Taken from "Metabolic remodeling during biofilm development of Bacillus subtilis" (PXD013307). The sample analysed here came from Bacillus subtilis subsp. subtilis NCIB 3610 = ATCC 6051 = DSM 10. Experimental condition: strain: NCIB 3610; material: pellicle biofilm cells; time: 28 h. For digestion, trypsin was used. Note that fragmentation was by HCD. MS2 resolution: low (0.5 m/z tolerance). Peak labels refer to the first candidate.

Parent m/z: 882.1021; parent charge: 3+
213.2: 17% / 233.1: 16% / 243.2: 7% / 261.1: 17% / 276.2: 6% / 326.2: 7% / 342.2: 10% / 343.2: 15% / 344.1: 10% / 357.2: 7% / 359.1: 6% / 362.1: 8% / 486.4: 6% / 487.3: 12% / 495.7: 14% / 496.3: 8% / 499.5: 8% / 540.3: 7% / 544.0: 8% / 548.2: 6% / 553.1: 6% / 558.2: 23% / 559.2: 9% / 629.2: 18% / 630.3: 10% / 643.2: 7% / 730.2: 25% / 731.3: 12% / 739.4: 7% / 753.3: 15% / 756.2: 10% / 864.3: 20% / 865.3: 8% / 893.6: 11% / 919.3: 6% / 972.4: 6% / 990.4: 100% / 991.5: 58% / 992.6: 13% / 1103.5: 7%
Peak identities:
* 213.2 = b2
* 343.2 = y3
* 495.7 = y10^2
* 540.3 = y6-H2O
* 558.2 = y6
* 559.2 = y6+i
* 629.2 = y7
* 643.2 = b6
* 730.2 = y8
* 731.3 = y8+i
* 739.4 = b7-NH3
* 753.3 = y14^2
* 756.2 = b7
* 893.6 = y9
* 919.3 = b8
* 972.4 = y10-H2O
* 990.4 = y10
* 991.5 = y10+i
* 1103.5 = y11
Peptide call: IVMGQNLYGYDWTLPYTAGGTPAR - 0.99
Modified residues: none; Chemical formula: C121H178N30O35S; Error: +2.0 ppm; Matched intensity: 65%; Bond coverage: 12 of 23; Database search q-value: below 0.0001; Residues the ladder does not order: I1-V2, M3-N6, G9-Y10, D11-T13, G19-T21, P22-R24